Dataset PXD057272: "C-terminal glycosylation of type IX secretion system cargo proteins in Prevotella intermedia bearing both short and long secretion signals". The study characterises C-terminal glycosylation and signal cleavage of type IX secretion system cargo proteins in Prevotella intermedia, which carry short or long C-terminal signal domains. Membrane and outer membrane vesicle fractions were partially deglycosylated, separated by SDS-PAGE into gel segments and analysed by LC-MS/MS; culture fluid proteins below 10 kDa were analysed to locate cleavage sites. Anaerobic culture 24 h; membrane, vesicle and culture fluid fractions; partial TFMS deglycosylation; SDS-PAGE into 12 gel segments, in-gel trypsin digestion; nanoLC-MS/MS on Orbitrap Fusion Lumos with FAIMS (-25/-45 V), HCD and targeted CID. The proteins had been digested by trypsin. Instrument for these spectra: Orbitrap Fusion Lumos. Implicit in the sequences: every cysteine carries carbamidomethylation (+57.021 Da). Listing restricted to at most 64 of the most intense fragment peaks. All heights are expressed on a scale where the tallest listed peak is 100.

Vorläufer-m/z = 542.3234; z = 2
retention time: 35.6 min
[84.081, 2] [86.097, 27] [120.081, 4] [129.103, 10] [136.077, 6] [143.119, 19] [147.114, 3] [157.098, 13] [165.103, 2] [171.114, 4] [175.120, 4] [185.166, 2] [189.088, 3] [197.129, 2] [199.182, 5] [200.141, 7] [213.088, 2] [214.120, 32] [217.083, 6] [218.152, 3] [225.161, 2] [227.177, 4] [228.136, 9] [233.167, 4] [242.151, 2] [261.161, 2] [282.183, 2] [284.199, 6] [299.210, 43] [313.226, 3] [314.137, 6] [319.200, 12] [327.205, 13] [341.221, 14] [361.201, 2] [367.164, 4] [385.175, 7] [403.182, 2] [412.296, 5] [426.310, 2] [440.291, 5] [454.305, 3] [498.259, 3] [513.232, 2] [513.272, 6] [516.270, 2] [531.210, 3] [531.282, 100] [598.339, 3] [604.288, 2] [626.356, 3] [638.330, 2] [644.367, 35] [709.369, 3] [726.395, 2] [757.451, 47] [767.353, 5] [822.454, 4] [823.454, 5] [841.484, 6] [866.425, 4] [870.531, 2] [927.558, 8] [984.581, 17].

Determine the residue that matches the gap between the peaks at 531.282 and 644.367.
For a gap of 113.085, the match is leucine or isoleucine (L/I), with residue mass 113.084.

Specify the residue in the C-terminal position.
Lysine (K).

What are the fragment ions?
- y5, 531.282
- y7, 757.451
- a4, 299.210
- y6, 644.367
- b3, 214.120
- L/I immonium, 86.097
- GI-CO internal, 143.119
- y10, 984.581
- GGII internal, 341.221
- b2, 157.098
- b4, 327.205
- y3, 319.200
- a2, 129.103
- GGI internal, 228.136
- y9, 927.558
- PDTA internal, 385.175
- y2-H2O, 200.141
- GII internal, 284.199
- DT internal, 217.083
- PDT internal, 314.137
- y5-H2O, 513.272
- b5, 440.291
- a5, 412.296
- II-CO internal, 199.182
- II internal, 227.177
- GI internal, 171.114
- DT-CO internal, 189.088
- y1, 147.114
- y2, 218.152
- y6-H2O, 626.356
- y8, 870.531
- PD internal, 213.088
- K-NH3 immonium, 84.081

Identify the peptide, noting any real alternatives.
{"VGGIIIPDTAK": "99%"}